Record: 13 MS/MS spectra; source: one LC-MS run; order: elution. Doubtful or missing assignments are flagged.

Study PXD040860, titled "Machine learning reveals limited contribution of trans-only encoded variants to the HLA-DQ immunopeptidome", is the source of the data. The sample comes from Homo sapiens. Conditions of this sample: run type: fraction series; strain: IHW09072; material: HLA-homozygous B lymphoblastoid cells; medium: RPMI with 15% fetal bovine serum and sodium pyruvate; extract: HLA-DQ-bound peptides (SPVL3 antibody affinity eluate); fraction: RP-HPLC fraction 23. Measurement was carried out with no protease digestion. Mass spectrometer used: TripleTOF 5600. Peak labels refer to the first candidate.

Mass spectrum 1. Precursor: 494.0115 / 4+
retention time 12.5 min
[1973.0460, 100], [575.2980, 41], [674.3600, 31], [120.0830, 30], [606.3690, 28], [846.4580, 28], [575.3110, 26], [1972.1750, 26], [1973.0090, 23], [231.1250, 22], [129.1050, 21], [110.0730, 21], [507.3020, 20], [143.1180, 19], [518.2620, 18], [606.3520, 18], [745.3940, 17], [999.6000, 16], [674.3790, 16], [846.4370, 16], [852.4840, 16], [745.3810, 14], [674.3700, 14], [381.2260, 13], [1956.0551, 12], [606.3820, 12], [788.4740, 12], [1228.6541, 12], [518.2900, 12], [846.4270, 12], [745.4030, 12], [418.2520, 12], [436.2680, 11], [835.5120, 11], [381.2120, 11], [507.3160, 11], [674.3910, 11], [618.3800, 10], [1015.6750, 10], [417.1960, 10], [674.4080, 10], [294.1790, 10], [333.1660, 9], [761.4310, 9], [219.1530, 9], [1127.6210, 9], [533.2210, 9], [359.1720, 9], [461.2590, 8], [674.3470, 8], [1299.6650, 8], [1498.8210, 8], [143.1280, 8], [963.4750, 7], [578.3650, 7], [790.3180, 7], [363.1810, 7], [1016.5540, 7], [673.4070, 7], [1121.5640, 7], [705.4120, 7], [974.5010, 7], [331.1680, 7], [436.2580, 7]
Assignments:
ion	m/z
y2	294.1790
y3	381.2120
y4	518.2620
y5	575.2980
y6	674.3600
y7	745.4030
y8	846.4370
y9	974.5010
y10	1121.5640
b4	436.2680
b5	507.3020
b6	606.3690
b8	852.4840
b10	1127.6210
b11	1228.6541
b12	1299.6650
b4-18	418.2520
b8-64	788.4740
a2	143.1180
parent	1973.0460
imm. H	110.0730
imm. F	120.0830
Sequence: GIKHAVVM[Oxidation]FQTAVGHSFK, probability 99%
Monoisotopic mass: 1972.0353 Da; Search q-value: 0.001; Residues the ladder does not order: G1-H4, V7-M8, F17-K18

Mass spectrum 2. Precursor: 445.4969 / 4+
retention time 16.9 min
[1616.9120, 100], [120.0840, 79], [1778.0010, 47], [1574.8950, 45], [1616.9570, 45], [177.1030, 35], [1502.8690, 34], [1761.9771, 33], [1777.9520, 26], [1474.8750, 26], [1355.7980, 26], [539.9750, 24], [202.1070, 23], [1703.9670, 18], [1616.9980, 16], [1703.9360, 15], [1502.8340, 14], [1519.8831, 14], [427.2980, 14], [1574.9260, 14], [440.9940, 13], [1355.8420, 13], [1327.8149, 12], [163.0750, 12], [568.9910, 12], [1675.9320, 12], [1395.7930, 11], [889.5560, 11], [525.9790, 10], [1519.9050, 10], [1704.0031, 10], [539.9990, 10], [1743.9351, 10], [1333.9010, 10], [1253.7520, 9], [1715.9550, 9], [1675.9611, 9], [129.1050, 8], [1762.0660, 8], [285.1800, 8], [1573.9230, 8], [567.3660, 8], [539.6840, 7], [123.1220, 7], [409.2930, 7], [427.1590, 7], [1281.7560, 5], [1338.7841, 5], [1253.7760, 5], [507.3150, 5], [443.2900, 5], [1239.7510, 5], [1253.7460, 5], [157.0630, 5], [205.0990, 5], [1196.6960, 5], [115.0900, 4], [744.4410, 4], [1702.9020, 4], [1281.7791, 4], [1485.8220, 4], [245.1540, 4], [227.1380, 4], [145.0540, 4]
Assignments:
ion	m/z
y15	1574.8950
b2	205.0990
b7	744.4410
b13	1355.7980
b14	1502.8690
b15	1616.9120
b16	1703.9360
b11-17	1196.6960
b13-17	1338.7841
b14-17	1485.8220
a2	177.1030
a14	1474.8750
parent-18^4	440.9940
Sequence: GFGRIGRLVTRAAFNSG, probability 85%
Monoisotopic mass: 1777.9700 Da; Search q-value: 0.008; Residues the ladder does not order: G1-F2, G3-R7, L8-A13

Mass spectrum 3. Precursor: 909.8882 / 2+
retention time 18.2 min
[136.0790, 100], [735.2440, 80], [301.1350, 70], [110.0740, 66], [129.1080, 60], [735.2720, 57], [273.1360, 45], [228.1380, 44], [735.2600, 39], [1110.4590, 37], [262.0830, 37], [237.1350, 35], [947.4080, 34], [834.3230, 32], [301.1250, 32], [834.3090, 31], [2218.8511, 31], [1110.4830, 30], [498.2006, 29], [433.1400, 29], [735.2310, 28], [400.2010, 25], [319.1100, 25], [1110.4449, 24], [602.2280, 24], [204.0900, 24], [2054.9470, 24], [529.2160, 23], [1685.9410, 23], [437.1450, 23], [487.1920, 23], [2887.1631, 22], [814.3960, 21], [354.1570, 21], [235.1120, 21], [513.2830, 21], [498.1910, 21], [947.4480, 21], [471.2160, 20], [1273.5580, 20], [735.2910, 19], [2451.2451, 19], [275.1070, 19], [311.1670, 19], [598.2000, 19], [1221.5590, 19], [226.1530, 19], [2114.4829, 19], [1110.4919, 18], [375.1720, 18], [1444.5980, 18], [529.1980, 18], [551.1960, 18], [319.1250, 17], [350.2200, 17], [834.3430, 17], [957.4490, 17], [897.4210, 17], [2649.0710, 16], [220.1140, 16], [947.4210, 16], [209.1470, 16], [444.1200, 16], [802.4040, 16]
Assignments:
ion	m/z
y5	598.2000
y6	735.2600
y7	834.3230
y8	947.4080
y9	1110.4830
y10	1273.5580
y12	1444.5980
b2	228.1380
b3	375.1720
b10	1221.5590
b5-17	529.2160
internal M[Oxidation]NG	319.1100
internal IVH	350.2200
internal VHY	400.2010
internal HYAD	487.1920
internal NGYY	498.2006
internal YIVH	513.2830
imm. H	110.0740
Sequence: INM[Oxidation]NGYYIVHYADDD, probability 99%
Monoisotopic mass: 1817.7567 Da; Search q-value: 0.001; Residues the ladder does not order: I1-N2, N4-G5, Y11-D15

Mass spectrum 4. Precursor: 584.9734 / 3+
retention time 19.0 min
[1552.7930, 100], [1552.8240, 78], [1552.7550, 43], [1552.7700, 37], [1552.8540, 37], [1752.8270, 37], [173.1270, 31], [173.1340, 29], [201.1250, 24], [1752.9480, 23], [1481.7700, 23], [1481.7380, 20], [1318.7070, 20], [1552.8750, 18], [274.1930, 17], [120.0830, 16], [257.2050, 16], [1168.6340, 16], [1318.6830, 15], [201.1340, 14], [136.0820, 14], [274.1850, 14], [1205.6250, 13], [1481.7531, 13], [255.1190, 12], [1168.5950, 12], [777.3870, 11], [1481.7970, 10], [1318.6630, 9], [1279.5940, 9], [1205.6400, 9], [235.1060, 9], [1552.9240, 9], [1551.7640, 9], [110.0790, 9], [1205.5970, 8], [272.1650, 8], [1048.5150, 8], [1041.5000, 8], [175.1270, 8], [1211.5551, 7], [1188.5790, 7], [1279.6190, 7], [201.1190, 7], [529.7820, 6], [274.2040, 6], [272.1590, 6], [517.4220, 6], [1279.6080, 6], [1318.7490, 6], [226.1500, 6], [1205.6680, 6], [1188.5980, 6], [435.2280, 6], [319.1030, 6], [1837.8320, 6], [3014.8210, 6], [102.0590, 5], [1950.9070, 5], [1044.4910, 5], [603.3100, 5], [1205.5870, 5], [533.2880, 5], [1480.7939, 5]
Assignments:
ion	m/z
y2	274.1850
y8^2	529.7820
y9	1205.6250
y9^2	603.3100
y10	1318.7070
y11	1481.7700
y12	1552.7930
b2	201.1250
b3	272.1590
b4	435.2280
y9-17	1188.5980
a2	173.1270
imm. F	120.0830
Sequence: SIAYLFFTNRHEVR, probability 90%
Monoisotopic mass: 1751.9107 Da; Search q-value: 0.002; Residues the ladder does not order: S1-I2, F7-E12, V13-R14

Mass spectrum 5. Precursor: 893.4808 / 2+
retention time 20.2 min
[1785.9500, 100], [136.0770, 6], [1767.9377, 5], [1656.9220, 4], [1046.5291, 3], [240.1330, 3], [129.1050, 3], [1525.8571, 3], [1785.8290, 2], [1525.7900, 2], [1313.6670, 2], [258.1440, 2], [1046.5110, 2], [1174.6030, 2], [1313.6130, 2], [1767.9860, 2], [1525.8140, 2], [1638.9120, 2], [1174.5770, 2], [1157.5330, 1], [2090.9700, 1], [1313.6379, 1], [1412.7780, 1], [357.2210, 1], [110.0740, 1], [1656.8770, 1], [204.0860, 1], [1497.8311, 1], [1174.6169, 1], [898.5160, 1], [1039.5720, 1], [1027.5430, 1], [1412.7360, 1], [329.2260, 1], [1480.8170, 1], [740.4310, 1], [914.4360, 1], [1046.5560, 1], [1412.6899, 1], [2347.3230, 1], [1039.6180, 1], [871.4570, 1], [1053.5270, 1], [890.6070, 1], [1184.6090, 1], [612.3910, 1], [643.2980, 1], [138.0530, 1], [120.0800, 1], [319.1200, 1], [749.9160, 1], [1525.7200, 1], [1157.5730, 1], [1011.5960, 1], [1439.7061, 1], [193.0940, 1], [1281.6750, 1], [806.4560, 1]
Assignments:
ion	m/z
y9	1046.5291
y10	1174.5770
b3	258.1440
b6	612.3910
b7	740.4310
b9	1039.6180
b14	1525.8140
b15	1638.9120
y6-17	643.2980
y10-17	1157.5730
y11-17	1313.6670
y12-17	1412.7360
b3-18	240.1330
a14	1497.8311
parent	1785.9500
Sequence: VTGVVRQWLSRGGEIE, probability 90%
Monoisotopic mass: 1784.9533 Da; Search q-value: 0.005; Residues the ladder does not order: V1-G3, V4-R6, W8-L9, S10-E14

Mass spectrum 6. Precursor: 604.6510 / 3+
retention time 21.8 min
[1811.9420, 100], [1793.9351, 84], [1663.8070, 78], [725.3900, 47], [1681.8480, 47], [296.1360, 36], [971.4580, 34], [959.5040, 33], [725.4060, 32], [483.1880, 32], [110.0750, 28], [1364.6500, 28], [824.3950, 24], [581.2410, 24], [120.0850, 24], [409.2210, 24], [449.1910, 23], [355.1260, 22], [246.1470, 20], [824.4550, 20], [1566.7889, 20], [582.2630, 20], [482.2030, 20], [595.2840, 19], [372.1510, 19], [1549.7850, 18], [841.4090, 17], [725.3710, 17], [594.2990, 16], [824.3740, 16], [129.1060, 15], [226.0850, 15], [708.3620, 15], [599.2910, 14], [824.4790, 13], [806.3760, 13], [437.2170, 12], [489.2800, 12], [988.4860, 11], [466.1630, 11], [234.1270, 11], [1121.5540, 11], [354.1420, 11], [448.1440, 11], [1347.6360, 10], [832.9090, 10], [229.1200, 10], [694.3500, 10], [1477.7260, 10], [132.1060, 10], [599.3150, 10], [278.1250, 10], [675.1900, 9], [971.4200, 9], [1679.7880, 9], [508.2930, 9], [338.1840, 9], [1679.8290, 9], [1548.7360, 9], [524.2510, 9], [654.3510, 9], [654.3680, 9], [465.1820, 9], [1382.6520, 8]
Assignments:
ion	m/z
y2	246.1470
y6	654.3510
y7	725.3900
y8	824.4550
b3	372.1510
b7	841.4090
b8	988.4860
b14	1566.7889
y2-17	229.1200
y7-17	708.3620
b3-18	354.1420
b3-17	355.1260
b4-18	482.2030
b7-17	824.3950
b8-17	971.4580
b12-18	1364.6500
b13-18	1477.7260
b15-17	1663.8070
internal ASH-18	278.1250
internal ASH	296.1360
internal VKNF	489.2800
Sequence: QNEQVKNFVASHIANI, probability 90%
Monoisotopic mass: 1810.9326 Da; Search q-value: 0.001; Residues the ladder does not order: Q1-E3, Q4-N7, S11-A14, N15-I16

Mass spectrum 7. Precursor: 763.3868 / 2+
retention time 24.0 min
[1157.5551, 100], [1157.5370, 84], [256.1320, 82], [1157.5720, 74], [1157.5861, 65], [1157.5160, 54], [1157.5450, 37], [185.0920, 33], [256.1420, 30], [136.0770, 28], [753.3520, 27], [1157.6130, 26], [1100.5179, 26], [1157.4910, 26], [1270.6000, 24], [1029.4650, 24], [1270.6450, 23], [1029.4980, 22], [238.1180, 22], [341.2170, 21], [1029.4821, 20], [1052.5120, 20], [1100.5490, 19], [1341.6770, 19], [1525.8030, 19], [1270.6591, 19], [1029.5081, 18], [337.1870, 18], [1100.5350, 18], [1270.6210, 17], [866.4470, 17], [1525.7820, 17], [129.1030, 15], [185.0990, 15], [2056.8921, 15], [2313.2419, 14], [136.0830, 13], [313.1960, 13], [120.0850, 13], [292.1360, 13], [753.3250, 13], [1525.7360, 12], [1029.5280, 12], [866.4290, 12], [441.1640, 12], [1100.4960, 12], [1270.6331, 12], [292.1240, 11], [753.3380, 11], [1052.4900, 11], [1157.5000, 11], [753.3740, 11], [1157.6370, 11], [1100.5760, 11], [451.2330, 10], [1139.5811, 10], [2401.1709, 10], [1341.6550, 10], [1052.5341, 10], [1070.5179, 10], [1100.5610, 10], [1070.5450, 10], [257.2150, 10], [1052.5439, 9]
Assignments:
ion	m/z
y4	441.1640
y7	753.3520
y8	866.4290
y9	1029.4980
y10	1100.5350
y11	1157.5551
y12	1270.6450
y13	1341.6770
b2	185.0920
b3	256.1320
b3-18	238.1180
internal GRV	313.1960
imm. Y	136.0770
Sequence: SPAIGAYLGRVYGDS, probability 99%
Monoisotopic mass: 1524.7573 Da; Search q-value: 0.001; Residues the ladder does not order: S1-P2, G9-V11, Y12-S15

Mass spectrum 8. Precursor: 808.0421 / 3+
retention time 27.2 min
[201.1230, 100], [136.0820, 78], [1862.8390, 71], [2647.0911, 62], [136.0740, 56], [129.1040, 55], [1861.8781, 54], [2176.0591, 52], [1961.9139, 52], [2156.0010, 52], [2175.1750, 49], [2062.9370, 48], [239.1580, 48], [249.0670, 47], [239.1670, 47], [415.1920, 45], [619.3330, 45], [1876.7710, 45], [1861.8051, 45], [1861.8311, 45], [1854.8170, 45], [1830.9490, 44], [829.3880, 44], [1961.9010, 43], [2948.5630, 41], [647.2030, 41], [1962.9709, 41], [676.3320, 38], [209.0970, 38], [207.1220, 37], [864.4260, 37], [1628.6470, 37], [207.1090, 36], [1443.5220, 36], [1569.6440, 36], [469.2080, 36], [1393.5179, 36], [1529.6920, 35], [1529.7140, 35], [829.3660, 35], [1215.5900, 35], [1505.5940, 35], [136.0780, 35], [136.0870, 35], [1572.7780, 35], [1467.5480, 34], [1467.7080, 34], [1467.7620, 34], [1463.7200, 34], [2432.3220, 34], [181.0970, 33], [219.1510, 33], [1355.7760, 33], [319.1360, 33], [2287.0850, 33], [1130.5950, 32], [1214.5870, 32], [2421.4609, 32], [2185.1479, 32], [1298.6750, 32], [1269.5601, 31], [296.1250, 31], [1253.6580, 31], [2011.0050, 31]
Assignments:
ion	m/z
y2	249.0670
y6	647.2030
y14	1529.7140
y17	1862.8390
y18	1961.9139
b3-18	296.1250
b20-18	2156.0010
Sequence: EPSFVFADVIRKSPDSPDGEDD, probability 60%

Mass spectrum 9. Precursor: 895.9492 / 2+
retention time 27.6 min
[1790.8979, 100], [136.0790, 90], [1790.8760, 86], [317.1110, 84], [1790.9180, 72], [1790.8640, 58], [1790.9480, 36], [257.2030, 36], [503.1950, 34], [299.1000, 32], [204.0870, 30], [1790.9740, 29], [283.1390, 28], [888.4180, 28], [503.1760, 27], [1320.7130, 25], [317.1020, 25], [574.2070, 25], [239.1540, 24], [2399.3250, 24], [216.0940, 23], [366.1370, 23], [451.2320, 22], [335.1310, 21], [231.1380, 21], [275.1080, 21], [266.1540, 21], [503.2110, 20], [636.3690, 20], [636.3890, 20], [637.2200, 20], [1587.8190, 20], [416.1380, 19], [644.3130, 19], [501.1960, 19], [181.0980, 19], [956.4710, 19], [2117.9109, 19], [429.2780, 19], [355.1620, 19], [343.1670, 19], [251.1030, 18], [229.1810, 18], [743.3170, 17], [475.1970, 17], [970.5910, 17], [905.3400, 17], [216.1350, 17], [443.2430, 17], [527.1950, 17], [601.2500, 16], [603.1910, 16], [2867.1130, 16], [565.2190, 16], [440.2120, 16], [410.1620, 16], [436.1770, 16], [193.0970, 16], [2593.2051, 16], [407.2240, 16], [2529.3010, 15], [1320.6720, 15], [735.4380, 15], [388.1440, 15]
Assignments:
ion	m/z
b3	317.1110
b4	503.1950
b8	888.4180
b14	1587.8190
y8-18^2	443.2430
b3-18	299.1000
a4	475.1970
parent	1790.8979
Sequence: DSNWASKVEKLTLDNA, probability 85%
Monoisotopic mass: 1789.8846 Da; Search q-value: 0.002; Residues the ladder does not order: D1-N3, A5-V8, E9-D14, N15-A16

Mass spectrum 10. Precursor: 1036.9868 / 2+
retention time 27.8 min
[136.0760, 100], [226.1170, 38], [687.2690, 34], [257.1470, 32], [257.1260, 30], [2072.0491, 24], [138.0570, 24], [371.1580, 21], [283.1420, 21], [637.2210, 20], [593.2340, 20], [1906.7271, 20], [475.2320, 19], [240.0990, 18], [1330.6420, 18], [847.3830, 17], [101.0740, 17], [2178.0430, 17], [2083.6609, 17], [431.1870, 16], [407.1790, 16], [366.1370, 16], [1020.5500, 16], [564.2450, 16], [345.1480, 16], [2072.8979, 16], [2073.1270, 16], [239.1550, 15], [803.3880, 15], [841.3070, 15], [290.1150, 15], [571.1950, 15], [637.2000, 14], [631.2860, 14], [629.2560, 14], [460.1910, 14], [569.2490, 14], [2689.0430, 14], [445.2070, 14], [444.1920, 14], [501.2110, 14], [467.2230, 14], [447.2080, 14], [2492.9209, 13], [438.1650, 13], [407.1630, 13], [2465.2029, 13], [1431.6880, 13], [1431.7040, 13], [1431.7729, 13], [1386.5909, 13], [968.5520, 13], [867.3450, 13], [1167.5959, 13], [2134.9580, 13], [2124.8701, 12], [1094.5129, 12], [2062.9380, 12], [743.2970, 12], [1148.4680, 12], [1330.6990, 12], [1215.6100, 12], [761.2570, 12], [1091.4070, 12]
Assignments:
ion	m/z
y9	1020.5500
y10	1167.5959
y11	1330.6990
y12	1431.7040
b5	571.1950
b7	743.2970
b4-18	438.1650
imm. Y	136.0760
Sequence: DPDQDATYFGAFKVRDID, probability 90%
Monoisotopic mass: 2071.9487 Da; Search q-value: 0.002; Residues the ladder does not order: D1-D5, G10-D18

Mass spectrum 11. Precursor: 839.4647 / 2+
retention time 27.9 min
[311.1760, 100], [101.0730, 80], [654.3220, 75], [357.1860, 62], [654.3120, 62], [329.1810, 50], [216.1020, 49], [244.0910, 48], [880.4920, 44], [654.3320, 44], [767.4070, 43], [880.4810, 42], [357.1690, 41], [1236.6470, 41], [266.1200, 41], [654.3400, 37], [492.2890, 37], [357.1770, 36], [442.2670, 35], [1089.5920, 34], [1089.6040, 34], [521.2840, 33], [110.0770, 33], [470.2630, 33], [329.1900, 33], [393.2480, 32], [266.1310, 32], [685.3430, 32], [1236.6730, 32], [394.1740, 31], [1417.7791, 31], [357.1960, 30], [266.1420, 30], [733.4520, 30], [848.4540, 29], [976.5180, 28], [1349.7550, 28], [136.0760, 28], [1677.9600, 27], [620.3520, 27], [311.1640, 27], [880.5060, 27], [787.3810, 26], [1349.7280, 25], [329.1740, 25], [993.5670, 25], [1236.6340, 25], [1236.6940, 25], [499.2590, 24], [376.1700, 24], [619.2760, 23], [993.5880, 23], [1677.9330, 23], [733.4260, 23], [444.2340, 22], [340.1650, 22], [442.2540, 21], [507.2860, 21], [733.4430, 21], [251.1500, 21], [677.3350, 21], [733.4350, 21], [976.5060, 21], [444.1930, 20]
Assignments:
ion	m/z
y5	654.3220
y6	767.4070
y7	880.4920
y8	993.5670
y10	1236.6470
y11	1349.7550
b3	329.1810
b4	442.2670
b6	685.3430
b12	1417.7791
y4-18	499.2590
b3-18	311.1760
internal QID	357.1770
internal IDQI	470.2630
Sequence: LSQIDQILIHQQIE, probability 99%
Monoisotopic mass: 1676.9097 Da; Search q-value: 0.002; Residues the ladder does not order: L1-Q3, D5-Q6, H10-Q12, I13-E14

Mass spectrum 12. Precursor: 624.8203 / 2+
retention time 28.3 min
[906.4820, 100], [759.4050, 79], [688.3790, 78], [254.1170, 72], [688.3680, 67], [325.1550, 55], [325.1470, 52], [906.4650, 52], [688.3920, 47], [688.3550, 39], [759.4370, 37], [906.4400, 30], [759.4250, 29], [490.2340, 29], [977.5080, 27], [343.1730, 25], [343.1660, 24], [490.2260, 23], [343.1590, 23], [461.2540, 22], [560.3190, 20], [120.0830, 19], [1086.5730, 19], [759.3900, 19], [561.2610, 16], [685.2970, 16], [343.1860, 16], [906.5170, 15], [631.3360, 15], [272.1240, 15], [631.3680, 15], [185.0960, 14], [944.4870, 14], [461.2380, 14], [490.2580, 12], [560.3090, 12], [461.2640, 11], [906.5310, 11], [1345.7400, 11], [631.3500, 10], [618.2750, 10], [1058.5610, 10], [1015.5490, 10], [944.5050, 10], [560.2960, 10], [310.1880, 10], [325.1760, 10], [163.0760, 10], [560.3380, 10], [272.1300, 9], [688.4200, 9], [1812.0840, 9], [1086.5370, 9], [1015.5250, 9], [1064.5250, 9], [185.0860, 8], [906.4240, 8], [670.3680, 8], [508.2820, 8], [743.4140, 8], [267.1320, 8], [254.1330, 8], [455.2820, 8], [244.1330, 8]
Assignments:
ion	m/z
y5	461.2540
y6	560.3190
y7	631.3500
y8	688.3790
y9	759.4050
y10	906.4820
y11	977.5080
b3	272.1240
b4	343.1590
b5	490.2260
b6	561.2610
b10	944.4870
b11	1015.5250
b12	1086.5730
y8-18	670.3680
b3-18	254.1170
b4-18	325.1470
a3	244.1330
imm. F	120.0830
Sequence: [Acetyl]-AASAFAGAVRAASG, probability 99%
Monoisotopic mass: 1247.6258 Da; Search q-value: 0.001; Residues the ladder does not order: A1-S3, S13-G14

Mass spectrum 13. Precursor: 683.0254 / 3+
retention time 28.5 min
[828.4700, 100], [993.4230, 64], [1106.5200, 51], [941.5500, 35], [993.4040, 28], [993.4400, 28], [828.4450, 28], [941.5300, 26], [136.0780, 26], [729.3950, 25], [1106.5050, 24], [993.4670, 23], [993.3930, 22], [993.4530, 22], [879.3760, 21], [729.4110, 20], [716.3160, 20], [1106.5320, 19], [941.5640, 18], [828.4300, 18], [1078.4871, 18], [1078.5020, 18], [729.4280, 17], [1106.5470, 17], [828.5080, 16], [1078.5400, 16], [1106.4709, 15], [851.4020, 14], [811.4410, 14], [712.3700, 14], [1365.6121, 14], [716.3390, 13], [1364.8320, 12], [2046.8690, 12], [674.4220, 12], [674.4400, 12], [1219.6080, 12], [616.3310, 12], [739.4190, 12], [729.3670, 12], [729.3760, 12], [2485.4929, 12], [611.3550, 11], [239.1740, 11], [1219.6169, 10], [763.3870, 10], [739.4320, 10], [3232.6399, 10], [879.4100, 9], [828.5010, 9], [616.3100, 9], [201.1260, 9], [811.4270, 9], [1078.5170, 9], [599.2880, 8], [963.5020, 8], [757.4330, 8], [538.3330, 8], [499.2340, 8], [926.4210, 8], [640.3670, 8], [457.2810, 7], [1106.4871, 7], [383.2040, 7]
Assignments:
ion	m/z
y5	616.3100
y6	729.3950
y7	828.4700
y8	941.5500
b6	716.3160
b7	879.3760
b8	993.4230
b9	1106.5050
b10	1219.6080
y5-17	599.2880
y6-17	712.3700
y7-17	811.4410
a9	1078.5170
imm. Y	136.0780
Sequence: DDDRTLYNLIVIRNQQA, probability 90%
Monoisotopic mass: 2046.0494 Da; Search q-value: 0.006; Residues the ladder does not order: D1-L6, R13-A17